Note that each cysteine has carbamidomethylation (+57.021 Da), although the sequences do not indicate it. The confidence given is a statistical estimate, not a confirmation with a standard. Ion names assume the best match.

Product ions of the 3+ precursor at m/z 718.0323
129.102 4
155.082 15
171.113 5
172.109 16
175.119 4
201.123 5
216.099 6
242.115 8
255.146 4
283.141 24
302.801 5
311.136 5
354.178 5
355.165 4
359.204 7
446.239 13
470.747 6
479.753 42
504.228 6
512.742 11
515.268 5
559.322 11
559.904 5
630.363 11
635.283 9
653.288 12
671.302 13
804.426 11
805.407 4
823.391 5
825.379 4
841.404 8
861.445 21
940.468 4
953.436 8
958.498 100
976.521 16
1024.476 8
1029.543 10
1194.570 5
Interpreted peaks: 175.12 [y1 +R]; 359.20 [y3 +SP]; 446.24 [y4 +S]; 559.32 [y5 +L]; 630.36 [y6 +A]; 804.43 [y8 +SS]; 861.45 [y9 +G]; 958.50 [y10 +P]; 479.75 [y10(2+)]; 1029.54 [y11 +A]; 515.27 [y11(2+)]; 171.11 [b2 +VA]; 841.40 [b10]; 1194.57 [b14]; 255.15 [y2-17]; 470.75 [y10-18(2+)]; 823.39 [b10-18]; 155.08 [internal PG]; 201.12 [internal LS]; 242.12 [internal GPS]; 283.14 [internal PGQ]; 354.18 [internal PGQA]
Candidate: VAPGPSSGSTPGQAPGSSALSSPR (90%)
Modified residues: none
Intensity explained: 70%
Bonds covered: 11 of 23
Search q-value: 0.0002
Residues the ladder does not order: V1-A2, P3-T10, P11-Q13, S22-P23

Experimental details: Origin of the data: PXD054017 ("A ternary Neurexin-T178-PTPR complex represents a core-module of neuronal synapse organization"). Species in the dataset: Mus musculus and Rattus norvegicus. The proteins had been digested by trypsin. Ions fragmented via HCD.